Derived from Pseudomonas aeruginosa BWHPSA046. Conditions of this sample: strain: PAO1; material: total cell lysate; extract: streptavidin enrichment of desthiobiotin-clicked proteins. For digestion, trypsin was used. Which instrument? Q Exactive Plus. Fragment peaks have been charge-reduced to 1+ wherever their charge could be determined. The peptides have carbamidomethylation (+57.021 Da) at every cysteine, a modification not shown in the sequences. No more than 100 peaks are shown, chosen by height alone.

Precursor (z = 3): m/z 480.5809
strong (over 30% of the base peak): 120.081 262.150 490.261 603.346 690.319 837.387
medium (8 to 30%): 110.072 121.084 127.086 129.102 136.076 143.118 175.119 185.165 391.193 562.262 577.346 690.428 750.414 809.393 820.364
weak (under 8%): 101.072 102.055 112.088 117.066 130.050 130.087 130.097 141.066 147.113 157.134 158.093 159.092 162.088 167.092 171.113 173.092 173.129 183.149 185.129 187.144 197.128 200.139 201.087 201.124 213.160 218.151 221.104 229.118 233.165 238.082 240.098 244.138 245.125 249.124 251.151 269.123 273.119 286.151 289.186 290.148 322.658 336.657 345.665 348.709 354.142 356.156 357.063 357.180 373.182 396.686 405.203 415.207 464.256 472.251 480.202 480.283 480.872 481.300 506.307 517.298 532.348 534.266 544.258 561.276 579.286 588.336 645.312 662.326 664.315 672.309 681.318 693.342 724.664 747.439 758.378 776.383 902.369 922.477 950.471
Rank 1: ERFEQFLVESR (confidence 0.99)
Molecular formula: C64H98N18O20 | Mass error: +0.3 ppm | Bond coverage: 8 of 10 | Order not fixed by the main ion series: E1-R2, F3-E4
Explained peaks: 101.072 = immonium Q, 102.055 = a1, 112.088 = immonium R-NH3, 120.081 = immonium F, 121.084 = immonium F+i, 158.093 = y1-NH3, 175.119 = y1, 185.165 = internal LV-CO, 201.124 = internal VE-CO, 213.160 = internal LV, 229.118 = internal VE, 244.138 = y2-H2O, 245.125 = y2-NH3, 262.150 = y2, 269.123 = b2-NH3, 273.119 = b4-NH3^2, 286.151 = b2, 336.657 = b5-H2O^2, 345.665 = b5^2, 373.182 = y3-H2O, 391.193 = y3, 415.207 = b3-H2O, 472.251 = y4-H2O, 490.261 = y4, 534.266 = a4, 561.276 = internal RFEQ, 562.262 = b4, 603.346 = y5, 662.326 = a5, 672.309 = b5-H2O, 690.319 = b5, 750.414 = y6, 809.393 = a6, 820.364 = b6-NH3, 837.387 = b6, 922.477 = a7, 950.471 = b7